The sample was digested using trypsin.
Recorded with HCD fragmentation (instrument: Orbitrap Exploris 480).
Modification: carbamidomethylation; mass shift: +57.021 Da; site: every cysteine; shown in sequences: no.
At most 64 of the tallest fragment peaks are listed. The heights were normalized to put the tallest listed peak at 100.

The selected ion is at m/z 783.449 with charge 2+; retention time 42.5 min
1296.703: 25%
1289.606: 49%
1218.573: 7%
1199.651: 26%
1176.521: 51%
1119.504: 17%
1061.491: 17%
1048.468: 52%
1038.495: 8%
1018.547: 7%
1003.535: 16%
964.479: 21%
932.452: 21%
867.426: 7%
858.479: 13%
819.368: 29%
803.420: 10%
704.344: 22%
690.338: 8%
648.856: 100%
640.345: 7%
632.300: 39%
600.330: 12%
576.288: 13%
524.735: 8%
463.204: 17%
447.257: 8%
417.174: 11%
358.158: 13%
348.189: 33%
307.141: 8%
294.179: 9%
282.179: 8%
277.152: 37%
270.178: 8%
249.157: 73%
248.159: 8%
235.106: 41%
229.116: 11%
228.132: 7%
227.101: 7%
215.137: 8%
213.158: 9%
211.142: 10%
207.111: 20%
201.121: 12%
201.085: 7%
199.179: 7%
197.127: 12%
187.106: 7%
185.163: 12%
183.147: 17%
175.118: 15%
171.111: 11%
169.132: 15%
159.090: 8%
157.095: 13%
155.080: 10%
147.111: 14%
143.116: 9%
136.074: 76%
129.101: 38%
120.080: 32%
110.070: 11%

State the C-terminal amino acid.
K (lysine).

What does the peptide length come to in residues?
The peptide is 15 residues long.

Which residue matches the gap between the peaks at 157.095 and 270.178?
That is a gap of 113.083, so it matches leucine or isoleucine (L/I) (residue mass 113.084).

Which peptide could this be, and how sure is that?
GVLPPVSILNAEQTK (prob. 0.99)

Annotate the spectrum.
y1 +K (147.11) | y2 +T (248.16) | y5 +AEQ (576.29) | y6 +N (690.34) | y7 +L (803.42) | y9 +SI (1003.54) | y11 +PV (1199.65) | y11++ (600.33) | y12 +P (1296.70) | y12++ (648.86) | b2 +GV (157.10) | b3 +L (270.18) | y12-NH3++ (640.35) | a2 (129.10) | int(PPV) (294.18)

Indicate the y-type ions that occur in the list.
y1, y2, y5, y6, y7, y9, y11 and y12.